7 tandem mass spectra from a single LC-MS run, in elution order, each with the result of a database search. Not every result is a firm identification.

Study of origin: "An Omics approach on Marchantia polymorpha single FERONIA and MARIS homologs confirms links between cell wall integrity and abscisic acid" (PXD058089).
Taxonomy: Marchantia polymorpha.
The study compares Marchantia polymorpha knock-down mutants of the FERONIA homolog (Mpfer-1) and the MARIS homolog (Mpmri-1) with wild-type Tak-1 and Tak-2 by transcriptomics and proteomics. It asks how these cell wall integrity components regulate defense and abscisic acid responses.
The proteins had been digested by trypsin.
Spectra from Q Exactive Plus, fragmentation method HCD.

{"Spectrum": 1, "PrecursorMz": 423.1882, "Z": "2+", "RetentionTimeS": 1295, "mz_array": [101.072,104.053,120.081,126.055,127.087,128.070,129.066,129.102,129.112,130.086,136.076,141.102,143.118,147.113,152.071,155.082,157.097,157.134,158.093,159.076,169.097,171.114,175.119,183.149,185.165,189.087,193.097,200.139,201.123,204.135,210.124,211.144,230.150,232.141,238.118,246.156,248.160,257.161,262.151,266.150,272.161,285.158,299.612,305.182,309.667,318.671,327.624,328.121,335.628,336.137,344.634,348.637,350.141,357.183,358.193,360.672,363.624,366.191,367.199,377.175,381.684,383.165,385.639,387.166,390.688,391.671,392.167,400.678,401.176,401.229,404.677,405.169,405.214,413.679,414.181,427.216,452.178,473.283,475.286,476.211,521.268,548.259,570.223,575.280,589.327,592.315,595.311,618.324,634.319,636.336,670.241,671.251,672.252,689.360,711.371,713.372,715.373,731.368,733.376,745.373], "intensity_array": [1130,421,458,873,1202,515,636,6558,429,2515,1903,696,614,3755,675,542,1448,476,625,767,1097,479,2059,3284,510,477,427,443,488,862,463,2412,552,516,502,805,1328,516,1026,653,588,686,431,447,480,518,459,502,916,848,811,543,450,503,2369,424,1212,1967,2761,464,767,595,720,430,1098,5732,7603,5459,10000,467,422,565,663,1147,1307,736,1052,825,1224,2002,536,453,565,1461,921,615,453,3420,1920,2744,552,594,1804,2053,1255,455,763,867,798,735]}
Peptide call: unidentified

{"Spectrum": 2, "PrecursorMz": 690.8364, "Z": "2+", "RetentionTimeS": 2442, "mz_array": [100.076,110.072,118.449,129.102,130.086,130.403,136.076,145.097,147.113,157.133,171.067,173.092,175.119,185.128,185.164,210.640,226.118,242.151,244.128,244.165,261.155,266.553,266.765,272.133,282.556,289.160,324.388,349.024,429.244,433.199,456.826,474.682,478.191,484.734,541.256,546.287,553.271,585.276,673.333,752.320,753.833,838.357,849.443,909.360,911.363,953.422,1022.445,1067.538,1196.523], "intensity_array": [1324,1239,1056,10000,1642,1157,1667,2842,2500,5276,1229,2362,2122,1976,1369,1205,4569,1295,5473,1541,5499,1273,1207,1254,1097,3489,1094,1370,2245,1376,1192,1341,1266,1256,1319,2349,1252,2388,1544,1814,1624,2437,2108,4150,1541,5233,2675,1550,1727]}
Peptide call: ALDKYEDLGDNK (good, 95%)
Molecular formula: C59H93N15O23 | Bond coverage: 7 of 11 | From protein: Uncharacterized protein (AXG93_473s1090, A0A176W2F2) | Position in protein: 127-138
What each peak is: [(147.113, "y1"), (261.155, "y2"), (433.199, "y4"), (546.287, "y5"), (953.422, "y8"), (541.256, "y9 2+"), (1196.523, "y10"), (185.128, "b2"), (129.102, "y1-H2O"), (130.086, "y1-NH3"), (244.128, "y2-NH3"), (157.133, "a2"), (136.076, "imm(Y)")]

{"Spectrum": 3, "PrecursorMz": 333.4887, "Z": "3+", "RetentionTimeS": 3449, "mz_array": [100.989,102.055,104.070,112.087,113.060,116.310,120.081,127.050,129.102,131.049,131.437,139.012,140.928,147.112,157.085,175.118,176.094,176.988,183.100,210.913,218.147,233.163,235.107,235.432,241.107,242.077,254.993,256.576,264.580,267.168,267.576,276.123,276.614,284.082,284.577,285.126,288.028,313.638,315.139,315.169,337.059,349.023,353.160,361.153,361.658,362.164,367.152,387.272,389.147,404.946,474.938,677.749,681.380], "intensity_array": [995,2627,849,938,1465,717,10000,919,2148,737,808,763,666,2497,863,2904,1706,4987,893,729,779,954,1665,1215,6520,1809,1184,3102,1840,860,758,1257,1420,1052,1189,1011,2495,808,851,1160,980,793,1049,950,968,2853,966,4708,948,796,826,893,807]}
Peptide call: not identified

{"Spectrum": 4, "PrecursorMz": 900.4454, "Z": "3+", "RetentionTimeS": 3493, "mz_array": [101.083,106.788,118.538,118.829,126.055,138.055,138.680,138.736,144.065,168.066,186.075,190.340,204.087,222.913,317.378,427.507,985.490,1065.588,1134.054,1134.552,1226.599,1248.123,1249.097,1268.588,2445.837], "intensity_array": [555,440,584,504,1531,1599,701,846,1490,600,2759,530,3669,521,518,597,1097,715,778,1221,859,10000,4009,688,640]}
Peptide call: not identified

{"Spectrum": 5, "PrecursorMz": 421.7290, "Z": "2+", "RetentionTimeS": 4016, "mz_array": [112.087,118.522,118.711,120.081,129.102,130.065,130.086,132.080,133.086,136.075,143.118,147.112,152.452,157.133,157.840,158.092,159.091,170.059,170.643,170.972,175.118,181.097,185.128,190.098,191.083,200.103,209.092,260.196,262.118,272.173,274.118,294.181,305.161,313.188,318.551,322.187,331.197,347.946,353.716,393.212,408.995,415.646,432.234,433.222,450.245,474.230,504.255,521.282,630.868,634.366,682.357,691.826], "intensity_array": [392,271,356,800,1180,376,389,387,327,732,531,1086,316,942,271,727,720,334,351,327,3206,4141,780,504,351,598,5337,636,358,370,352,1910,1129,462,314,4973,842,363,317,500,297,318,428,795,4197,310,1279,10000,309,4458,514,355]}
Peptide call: (pyro)-QPIAQFR (fair, 70%)
What each peak is: [(175.118, "y1"), (322.187, "y2"), (450.245, "y3"), (634.366, "y5"), (209.092, "b2"), (393.212, "b4"), (158.092, "y1-NH3"), (305.161, "y2-NH3"), (432.234, "y3-H2O"), (433.222, "y3-NH3"), (191.083, "b2-H2O"), (181.097, "a2"), (294.181, "a3"), (157.133, "int IA-CO"), (185.128, "int IA"), (200.103, "int AQ"), (313.188, "int IAQ"), (112.087, "imm(R-NH3)"), (120.081, "imm(F)")]

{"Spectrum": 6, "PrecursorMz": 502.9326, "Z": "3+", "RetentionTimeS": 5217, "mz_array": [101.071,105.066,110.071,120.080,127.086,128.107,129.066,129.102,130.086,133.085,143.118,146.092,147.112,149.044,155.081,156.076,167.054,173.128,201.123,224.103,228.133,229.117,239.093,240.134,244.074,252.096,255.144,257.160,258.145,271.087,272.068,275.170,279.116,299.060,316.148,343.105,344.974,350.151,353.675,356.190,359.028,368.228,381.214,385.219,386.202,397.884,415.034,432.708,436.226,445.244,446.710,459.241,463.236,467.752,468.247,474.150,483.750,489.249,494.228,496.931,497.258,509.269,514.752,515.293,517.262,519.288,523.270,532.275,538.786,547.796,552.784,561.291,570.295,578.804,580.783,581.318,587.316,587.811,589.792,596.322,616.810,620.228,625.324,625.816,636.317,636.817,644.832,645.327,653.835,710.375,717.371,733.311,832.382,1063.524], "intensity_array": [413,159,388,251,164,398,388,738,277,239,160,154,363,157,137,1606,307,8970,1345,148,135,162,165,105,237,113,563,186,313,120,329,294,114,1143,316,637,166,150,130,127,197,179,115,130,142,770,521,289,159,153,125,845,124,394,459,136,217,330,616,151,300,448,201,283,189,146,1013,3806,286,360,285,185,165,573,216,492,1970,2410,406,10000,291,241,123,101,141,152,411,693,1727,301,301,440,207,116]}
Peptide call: no confident match

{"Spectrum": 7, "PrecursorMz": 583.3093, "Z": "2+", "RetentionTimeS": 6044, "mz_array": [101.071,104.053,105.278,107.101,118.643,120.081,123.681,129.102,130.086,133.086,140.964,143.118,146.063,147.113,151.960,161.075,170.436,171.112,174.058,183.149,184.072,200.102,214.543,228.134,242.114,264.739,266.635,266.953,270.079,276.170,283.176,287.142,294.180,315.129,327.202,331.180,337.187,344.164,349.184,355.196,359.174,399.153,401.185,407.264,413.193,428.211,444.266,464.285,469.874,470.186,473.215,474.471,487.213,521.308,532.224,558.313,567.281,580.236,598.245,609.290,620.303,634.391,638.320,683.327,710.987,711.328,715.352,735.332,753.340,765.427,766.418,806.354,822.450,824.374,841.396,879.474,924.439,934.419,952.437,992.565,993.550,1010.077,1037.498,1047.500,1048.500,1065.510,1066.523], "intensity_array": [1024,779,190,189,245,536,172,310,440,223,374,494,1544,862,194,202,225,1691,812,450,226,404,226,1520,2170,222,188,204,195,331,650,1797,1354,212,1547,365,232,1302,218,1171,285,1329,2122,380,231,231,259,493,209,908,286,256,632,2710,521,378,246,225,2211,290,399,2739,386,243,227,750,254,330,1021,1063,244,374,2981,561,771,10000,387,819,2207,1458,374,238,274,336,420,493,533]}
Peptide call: unassigned